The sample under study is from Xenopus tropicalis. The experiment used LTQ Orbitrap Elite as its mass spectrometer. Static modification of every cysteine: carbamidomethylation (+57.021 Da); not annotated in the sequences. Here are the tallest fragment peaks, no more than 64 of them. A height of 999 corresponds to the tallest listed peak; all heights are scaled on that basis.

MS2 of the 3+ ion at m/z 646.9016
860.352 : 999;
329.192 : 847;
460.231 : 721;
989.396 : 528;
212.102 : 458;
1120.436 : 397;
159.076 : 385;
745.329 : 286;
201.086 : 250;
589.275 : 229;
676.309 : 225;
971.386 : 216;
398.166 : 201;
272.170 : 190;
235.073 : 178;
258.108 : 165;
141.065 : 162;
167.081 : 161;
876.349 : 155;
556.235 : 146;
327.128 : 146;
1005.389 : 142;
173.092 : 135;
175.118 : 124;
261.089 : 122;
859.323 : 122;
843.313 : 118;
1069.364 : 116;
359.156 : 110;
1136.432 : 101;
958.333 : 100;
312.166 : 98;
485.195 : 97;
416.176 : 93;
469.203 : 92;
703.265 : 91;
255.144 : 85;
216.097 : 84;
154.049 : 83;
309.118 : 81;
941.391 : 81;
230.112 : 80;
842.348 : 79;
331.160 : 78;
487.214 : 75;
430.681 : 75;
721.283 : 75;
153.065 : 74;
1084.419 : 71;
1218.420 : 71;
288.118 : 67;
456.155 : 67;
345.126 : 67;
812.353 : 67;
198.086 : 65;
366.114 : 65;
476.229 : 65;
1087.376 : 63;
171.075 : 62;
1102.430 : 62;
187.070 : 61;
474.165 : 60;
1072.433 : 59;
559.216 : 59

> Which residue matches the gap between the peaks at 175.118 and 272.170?
The interval measures 97.052 and matches proline (P), residue mass 97.053.

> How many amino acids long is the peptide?
18 residues in total.

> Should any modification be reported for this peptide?
Yes. The peptide carries the following: oxidation on M8 and phosphorylation on S12.

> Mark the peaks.
860.352 [y8-H3PO4], 329.192 [y3], 460.231 [y4], 989.396 [y9-H3PO4], 212.102 [b3-H2O], 1120.436 [y10-H3PO4], 159.076 [b2], 745.329 [y7-H3PO4], 201.086 [int. AE], 589.275 [y5], 676.309 [y6], 398.166 [b5-H2O], 272.170 [y2], 235.073 [int. SM[Oxidation]], 258.108 [int. AEG], 141.065 [b2-H2O], 556.235 [b7-H2O], 173.092 [int. AE-CO], 175.118 [y1], 261.089 [int. ME], 843.313 [y7], 1069.364 [y9-H2O], 359.156 [b4], 958.333 [y8], 312.166 [y3-NH3], 416.176 [b5], 469.203 [b6-H2O], 703.265 [b8-H2O], 255.144 [y2-NH3], 216.097 [int. GAS], 230.112 [b3], 331.160 [a4], 487.214 [b6], 430.681 [y8-H3PO4++], 721.283 [b8], 1218.420 [y10], 288.118 [int. SAE], 198.086 [int. GAS-H2O], 366.114 [int. SM[Oxidation]M], 1087.376 [y9], 187.070 [int. EG]

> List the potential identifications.
ASAEGASM[Oxidation]MEDS[Phospho]SEMGPR, secure

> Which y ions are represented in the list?
y1, y2, y3, y4, y5, y6, y7, y8, y9 and y10.